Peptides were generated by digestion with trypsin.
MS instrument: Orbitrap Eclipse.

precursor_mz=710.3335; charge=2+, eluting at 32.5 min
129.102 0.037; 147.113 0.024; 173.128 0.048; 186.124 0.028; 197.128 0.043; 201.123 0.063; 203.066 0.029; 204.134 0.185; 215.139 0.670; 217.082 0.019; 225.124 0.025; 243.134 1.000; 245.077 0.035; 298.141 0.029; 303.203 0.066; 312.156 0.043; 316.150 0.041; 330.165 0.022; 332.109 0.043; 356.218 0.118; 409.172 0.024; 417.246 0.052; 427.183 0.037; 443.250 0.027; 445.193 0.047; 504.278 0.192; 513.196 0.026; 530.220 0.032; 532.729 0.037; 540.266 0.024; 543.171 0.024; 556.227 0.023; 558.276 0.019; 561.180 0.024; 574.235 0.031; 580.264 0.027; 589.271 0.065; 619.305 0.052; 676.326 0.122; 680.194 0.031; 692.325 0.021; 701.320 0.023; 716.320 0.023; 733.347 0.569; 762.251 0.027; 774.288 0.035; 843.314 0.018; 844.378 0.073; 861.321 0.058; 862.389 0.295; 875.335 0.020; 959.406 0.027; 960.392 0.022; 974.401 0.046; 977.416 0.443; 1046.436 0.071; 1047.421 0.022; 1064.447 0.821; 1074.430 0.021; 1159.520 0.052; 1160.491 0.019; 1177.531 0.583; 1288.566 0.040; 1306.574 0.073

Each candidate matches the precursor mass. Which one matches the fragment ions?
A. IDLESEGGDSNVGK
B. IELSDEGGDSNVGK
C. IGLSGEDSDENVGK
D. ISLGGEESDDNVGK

(B)

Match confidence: very high, 99%
Ions assigned: 129.102 (y1-H2O); 147.113 (y1); 173.128 (LS-CO internal); 186.124 (y2-H2O); 201.123 (LS internal); 203.066 (SD internal); 204.134 (y2); 215.139 (a2); 217.082 (DE-CO internal); 225.124 (b2-H2O); 243.134 (b2); 245.077 (DE internal); 298.141 (LSD-H2O internal); 303.203 (y3); 312.156 (ELS-H2O internal); 316.150 (LSD internal); 330.165 (ELS internal); 332.109 (SDE internal); 356.218 (b3); 417.246 (y4); 443.250 (b4); 445.193 (ELSD internal); 504.278 (y5); 532.729 (y11++); 540.266 (b5-H2O); 558.276 (b5); 580.264 (y12-H2O++); 589.271 (y12++); 619.305 (y6); 676.326 (y7); 716.320 (y8-NH3); 733.347 (y8); 844.378 (y9-H2O); 862.389 (y9); 959.406 (y10-H2O); 960.392 (y10-NH3); 977.416 (y10); 1046.436 (y11-H2O); 1047.421 (y11-NH3); 1064.447 (y11); 1159.520 (y12-H2O); 1177.531 (y12); 1288.566 (y13-H2O); 1306.574 (y13)